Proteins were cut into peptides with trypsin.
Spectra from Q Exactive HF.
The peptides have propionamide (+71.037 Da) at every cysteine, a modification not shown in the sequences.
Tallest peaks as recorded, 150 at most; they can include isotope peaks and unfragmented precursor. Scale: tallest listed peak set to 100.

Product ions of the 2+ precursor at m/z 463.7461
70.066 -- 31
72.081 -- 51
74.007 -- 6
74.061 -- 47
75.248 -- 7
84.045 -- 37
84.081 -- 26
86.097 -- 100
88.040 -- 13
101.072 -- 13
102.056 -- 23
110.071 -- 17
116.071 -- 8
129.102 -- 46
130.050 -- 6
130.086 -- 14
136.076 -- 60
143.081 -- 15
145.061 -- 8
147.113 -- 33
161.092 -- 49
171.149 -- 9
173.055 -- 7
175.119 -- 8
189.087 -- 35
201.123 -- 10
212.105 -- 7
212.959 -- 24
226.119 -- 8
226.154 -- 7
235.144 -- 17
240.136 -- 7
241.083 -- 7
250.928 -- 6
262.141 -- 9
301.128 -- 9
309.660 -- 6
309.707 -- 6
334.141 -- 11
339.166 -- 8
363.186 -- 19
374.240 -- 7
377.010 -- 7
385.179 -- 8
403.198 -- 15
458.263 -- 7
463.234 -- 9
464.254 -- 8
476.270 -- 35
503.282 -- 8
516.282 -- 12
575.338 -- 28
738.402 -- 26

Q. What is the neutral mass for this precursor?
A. Applying (m/z − 1.00728) × 2 yields 925.478 Da.

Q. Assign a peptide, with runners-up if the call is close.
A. TSYVLTDK
P(correct): 99%

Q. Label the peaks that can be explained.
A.
* 147.113 = y1+ +K
* 262.141 = y2+ +D
* 363.186 = y3+ +T
* 476.270 = y4+ +L
* 575.338 = y5+ +V
* 738.402 = y6+ +Y
* 189.087 = b2+ +TS
* 129.102 = y1-H2O+
* 130.086 = y1-NH3+
* 458.263 = y4-H2O+
* 334.141 = b3-H2O+
* 74.061 = a1+
* 161.092 = a2+
* 72.081 = imm(V)
* 84.081 = imm(K-NH3)
* 86.097 = imm(L/I)
* 88.040 = imm(D)
* 136.076 = imm(Y)